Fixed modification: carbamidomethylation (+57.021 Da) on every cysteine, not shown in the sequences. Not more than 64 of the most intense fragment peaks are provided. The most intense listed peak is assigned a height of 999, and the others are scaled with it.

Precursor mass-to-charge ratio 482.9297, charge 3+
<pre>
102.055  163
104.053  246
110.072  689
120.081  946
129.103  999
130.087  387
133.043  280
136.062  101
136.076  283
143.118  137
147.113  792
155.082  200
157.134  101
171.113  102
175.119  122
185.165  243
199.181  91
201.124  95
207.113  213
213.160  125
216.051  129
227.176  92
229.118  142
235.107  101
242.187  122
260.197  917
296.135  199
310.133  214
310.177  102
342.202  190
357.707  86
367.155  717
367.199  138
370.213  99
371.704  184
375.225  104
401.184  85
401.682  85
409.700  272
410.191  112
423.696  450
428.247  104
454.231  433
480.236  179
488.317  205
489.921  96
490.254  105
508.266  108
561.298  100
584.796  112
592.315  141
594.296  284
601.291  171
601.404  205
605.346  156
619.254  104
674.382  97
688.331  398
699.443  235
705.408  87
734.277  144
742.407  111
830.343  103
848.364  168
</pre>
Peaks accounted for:
m/z 110.072: imm(H)
m/z 129.103: y1-H2O
m/z 130.087: y1-NH3
m/z 147.113: y1
m/z 242.187: y2-H2O
m/z 260.197: y2
m/z 310.133: b5²⁺
m/z 342.202: internal LLD
m/z 367.155: b6²⁺
m/z 375.225: y3
m/z 423.696: b7²⁺
m/z 480.236: b8²⁺
m/z 594.296: b10²⁺
m/z 619.254: b5
Ranking: {"QNQE[Dehydrated]HNILLDIK": 0.80}
Measured neutral mass: 1445.767 Da

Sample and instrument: organism=Mus musculus. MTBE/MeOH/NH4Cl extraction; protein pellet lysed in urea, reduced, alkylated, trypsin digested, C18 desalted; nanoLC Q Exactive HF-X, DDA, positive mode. The sample: genotype: wild type; health: healthy. Digestion enzyme: trypsin. The measurements used Q Exactive HF-X as the mass spectrometer and HCD for fragmentation.